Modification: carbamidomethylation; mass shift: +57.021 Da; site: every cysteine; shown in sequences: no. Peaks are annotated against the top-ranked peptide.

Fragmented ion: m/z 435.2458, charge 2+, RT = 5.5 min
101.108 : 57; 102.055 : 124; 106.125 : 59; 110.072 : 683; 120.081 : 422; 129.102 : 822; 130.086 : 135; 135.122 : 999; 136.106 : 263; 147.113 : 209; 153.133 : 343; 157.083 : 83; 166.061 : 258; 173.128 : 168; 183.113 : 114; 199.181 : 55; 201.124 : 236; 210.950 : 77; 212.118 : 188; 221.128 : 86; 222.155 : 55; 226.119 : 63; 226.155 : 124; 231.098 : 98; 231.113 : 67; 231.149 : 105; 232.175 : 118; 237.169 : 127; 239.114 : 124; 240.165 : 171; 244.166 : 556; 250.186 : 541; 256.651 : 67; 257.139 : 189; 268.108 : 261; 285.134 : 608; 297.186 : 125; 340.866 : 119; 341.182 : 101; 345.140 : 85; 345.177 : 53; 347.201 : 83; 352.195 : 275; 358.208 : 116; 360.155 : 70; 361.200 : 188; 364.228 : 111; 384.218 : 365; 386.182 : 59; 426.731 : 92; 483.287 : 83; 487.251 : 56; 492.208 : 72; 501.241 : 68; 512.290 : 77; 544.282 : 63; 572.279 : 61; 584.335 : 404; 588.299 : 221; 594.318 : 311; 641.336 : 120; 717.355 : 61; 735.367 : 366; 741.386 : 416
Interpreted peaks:
mz,ion
153.133,y(1) +K(+6)
240.165,y(2) +S
297.186,y(3) +G
588.299,y(6) +FSG
735.367,y(7) +F
717.355,b(7)
135.122,y(1)-H2O
136.106,y(1)-NH3
222.155,y(2)-H2O
212.118,y(5)-H2O^2
426.731,p-NH3^2
120.081,immonium F
Candidate peptides:
#1 K(+6)FFSGGSK(+6): 0.70
Precursor neutral mass: 868.477 Da

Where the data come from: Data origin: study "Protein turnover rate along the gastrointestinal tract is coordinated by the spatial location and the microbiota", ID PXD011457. The specimen is from Mus musculus. Sample conditions: treatment: germ-free. Protease for the digest: trypsin. The spectra were recorded with HCD fragmentation.